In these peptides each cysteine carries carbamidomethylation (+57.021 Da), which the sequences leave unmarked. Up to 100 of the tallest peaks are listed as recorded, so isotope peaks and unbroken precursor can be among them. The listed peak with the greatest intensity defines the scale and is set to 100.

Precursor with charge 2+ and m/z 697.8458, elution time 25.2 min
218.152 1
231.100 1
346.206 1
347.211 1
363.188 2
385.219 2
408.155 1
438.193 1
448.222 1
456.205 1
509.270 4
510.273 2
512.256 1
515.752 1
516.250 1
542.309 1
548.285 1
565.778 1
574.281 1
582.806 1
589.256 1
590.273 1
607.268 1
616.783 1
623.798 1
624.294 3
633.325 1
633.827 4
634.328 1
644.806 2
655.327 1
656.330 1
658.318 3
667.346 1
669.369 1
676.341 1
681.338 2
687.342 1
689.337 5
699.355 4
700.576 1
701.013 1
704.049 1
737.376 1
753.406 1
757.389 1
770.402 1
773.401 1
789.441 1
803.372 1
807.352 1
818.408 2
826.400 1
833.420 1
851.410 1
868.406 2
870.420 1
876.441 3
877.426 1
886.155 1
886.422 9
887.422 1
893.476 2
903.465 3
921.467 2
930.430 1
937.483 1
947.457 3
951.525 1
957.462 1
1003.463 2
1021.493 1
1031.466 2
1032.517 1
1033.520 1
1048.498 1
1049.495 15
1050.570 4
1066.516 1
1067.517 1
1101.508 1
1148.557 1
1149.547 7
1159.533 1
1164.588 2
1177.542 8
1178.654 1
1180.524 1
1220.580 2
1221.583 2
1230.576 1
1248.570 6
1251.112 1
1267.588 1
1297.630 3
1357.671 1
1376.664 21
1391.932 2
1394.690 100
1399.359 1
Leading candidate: ETDGVRIDYQAK - 0.99
Formula: C59H95N17O22; Theoretical neutral mass: 1393.6838 Da; Bond coverage: 9 of 11; Stretches of unproven order: D3-V5
Annotation: y_2 218.15 | b_2 231.10 | y_3 346.21 | int RID 385.22 | y_4 509.27 | y_4 iso1 510.27 | b_9-H2O(2+) 516.25 | y_10-NH3(2+) 574.28 | y_10(2+) 582.81 | y_5-NH3 607.27 | y_5 624.29 | y_11(2+) 633.33 | b_6 658.32 | precursor-NH3(2+) 689.34 | y_6 737.38 | b_8-H2O 868.41 | y_7-NH3 876.44 | b_8 886.42 | b_8 iso1 887.42 | y_7 893.48 | a_9 1021.49 | b_9-H2O 1031.47 | b_9 1049.50 | a_10 1149.55 | b_10-H2O 1159.53 | y_10 1164.59 | b_10 1177.54 | a_11 1220.58 | a_11 iso1 1221.58 | b_11-H2O 1230.58 | b_11 1248.57 | precursor 1394.69

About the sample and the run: Protease for the digest: trypsin. The instrument was timsTOF Pro.